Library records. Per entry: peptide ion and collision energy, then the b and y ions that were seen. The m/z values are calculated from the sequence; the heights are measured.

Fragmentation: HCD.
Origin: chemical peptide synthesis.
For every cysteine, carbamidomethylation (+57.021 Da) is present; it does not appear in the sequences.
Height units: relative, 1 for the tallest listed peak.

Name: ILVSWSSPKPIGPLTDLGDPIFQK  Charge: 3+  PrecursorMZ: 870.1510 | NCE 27
147.113	0.040 = y1
227.175	1.000 = b2
268.166	0.028 = y4 2+
275.171	0.074 = y2
326.244	0.206 = b3
413.276	0.117 = b4
422.240	0.187 = y3
459.258	0.016 = y8 2+
535.324	0.012 = y4
548.313	0.006 = b10 2+
567.295	0.016 = y10 2+
599.355	0.053 = b5
632.377	0.587 = y5
672.364	0.069 = y12 2+
681.893	0.018 = b13 2+
686.387	0.033 = b6
700.875	0.042 = y13 2+
738.435	0.022 = b14 2+
747.404	0.068 = y6
773.419	0.023 = b7
788.958	0.015 = b15 2+
804.425	0.334 = y7
805.943	0.058 = y15 2+
846.472	0.044 = b16 2+
870.472	0.177 = b8
903.014	0.011 = b17 2+
917.509	0.135 = y8
918.517	0.210 = y17 2+
962.033	0.121 = y18 2+
998.567	0.014 = b9
1005.549	0.283 = y19 2+
1032.536	0.132 = y9
1037.565	0.007 = b20 2+
1098.589	0.147 = y20 2+
1133.584	0.192 = y10
1142.105	0.342 = y21 2+
1191.639	0.213 = y22 2+
1208.704	0.060 = b11
1246.668	0.024 = y11
1248.181	0.017 = y23 2+
1265.725	0.059 = b12
1343.721	0.031 = y12
1400.742	0.037 = y13
1475.862	0.019 = b14
1610.879	0.045 = y15

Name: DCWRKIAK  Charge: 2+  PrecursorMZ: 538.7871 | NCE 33
147.113	1.000 = y1
218.150	0.148 = y2
430.216	0.098 = b6 2+
465.734	0.123 = b7 2+
481.274	0.318 = y7 2+
746.340	0.128 = b5
859.424	0.073 = b6
930.461	0.176 = b7

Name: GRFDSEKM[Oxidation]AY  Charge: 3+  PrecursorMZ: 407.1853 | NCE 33
182.081	0.870 = y1
214.130	0.253 = b2
238.616	0.026 = b4 2+
253.118	0.067 = y2
282.132	0.025 = b5 2+
361.198	0.132 = b3
400.154	0.051 = y3
410.701	0.051 = b7 2+
476.225	0.871 = b4
484.219	0.155 = b8 2+
519.737	0.139 = b9 2+
528.249	0.141 = y4
563.257	0.284 = b5
692.300	0.580 = b6
820.395	1.000 = b7

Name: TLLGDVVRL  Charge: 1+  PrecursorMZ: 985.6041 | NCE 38
215.139	0.619 = b2
288.203	0.142 = y2
328.223	0.175 = b3
387.271	0.156 = y3
486.340	1.000 = y4
500.271	0.447 = b5
854.509	0.248 = b8

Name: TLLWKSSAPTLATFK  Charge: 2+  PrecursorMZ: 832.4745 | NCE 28
147.113	0.150 = y1
215.139	0.514 = b2
294.181	0.197 = y2
328.223	0.540 = b3
395.229	0.202 = y3
466.266	0.121 = y4
514.302	0.249 = b4
575.827	0.184 = y11 2+
579.350	0.057 = y5
668.867	0.253 = y12 2+
685.888	0.045 = b13 2+
725.409	0.392 = y13 2+
729.429	0.120 = b6
759.422	0.051 = b14 2+
777.451	0.383 = y7
816.461	0.071 = b7
848.488	0.151 = y8
887.499	0.134 = b8
935.520	0.274 = y9
1022.552	1.000 = y10
1150.647	0.578 = y11
1269.720	0.073 = b12
1336.726	0.242 = y12
1449.810	0.084 = y13

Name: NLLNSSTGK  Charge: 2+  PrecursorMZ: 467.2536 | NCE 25
147.113	0.009 = y1
204.134	0.023 = y2
228.134	0.353 = b2
305.182	0.025 = y3
341.218	0.137 = b3
353.690	0.018 = y7 2+
392.214	0.030 = y4
410.232	0.045 = y8 2+
455.261	0.007 = b4
479.246	0.076 = y5
542.293	0.002 = b5
593.289	0.448 = y6
706.373	1.000 = y7
819.457	0.029 = y8

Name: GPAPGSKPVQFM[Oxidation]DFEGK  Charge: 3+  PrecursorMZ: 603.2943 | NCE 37
147.113	0.053 = y1
155.081	1.000 = b2
204.134	0.223 = y2
226.119	0.187 = b3
298.140	0.004 = y5 2+
323.171	0.007 = b4
333.177	0.053 = y3
380.193	0.007 = b5
396.224	0.003 = b9 2+
445.192	0.004 = y7 2+
480.245	0.102 = y4
595.272	0.064 = y5
607.282	0.021 = y10 2+
671.329	0.023 = y11 2+
714.845	0.007 = y12 2+
742.308	0.035 = y6
791.882	0.042 = y14 2+
827.401	0.014 = y15 2+
889.376	0.046 = y7
1017.435	0.022 = y8
1116.503	0.013 = y9
1213.556	0.091 = y10
1485.704	0.003 = y13

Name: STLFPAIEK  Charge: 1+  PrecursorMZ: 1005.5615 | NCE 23
276.155	0.016 = y2
302.171	0.049 = b3
389.239	0.058 = y3
449.239	0.087 = b4
546.292	0.023 = b5
557.329	1.000 = y5
617.329	0.112 = b6
704.398	0.173 = y6
730.413	0.239 = b7
817.482	0.062 = y7
859.456	0.124 = b8
918.529	0.006 = y8

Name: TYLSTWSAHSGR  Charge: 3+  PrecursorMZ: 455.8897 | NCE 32
175.119	0.312 = y1
228.619	0.065 = y4 2+
232.140	0.097 = y2
265.118	0.650 = b2
307.654	0.177 = y6 2+
319.172	0.228 = y3
400.694	0.304 = y7 2+
451.217	0.363 = y8 2+
494.733	0.590 = y9 2+
527.268	0.327 = y5
551.275	0.435 = y10 2+
614.300	1.000 = y6
800.380	0.368 = y7
901.427	0.129 = y8
988.460	0.173 = y9

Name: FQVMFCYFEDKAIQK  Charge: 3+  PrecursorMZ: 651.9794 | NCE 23
147.113	0.017 = y1
275.171	0.011 = y2
276.134	0.425 = b2
294.197	0.009 = y5 2+
375.203	0.098 = b3
388.255	0.004 = y3
459.293	0.009 = y4
489.766	0.002 = y8 2+
506.243	0.010 = b4
571.298	0.009 = y9 2+
587.388	0.015 = y5
653.312	0.005 = b5
702.414	0.011 = y6
724.848	0.133 = y11 2+
783.841	0.003 = b12 2+
790.368	0.362 = y12 2+
831.457	0.015 = y7
839.902	1.000 = y13 2+
903.931	0.057 = y14 2+
978.525	0.011 = y8
1141.589	0.004 = y9

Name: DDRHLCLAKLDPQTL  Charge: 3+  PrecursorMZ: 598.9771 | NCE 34
132.102	1.000 = y1
233.150	0.530 = y2
262.614	0.054 = b4 2+
319.156	0.072 = b5 2+
387.162	0.152 = b3
399.172	0.520 = b6 2+
455.714	0.206 = b7 2+
458.261	0.099 = y4
491.232	0.172 = b8 2+
524.221	0.305 = b4
555.280	0.239 = b9 2+
611.822	0.238 = b10 2+
637.305	0.274 = b5
669.335	0.757 = b11 2+
717.862	0.079 = b12 2+
781.891	0.183 = b13 2+
797.336	0.083 = b6
832.415	0.072 = b14 2+
910.420	0.096 = b7
981.457	0.300 = b8
1337.663	0.060 = b11

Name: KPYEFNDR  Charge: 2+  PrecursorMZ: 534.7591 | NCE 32
175.119	0.254 = y1
226.155	0.121 = b2
290.146	0.012 = y2
389.218	0.032 = b3
404.189	0.033 = y3
422.185	0.009 = y6 2+
470.712	0.497 = y7 2+
518.261	0.017 = b4
551.257	0.194 = y4
665.329	0.009 = b5
680.300	0.294 = y5
779.372	0.006 = b6
843.363	0.487 = y6
894.399	0.042 = b7
940.416	1.000 = y7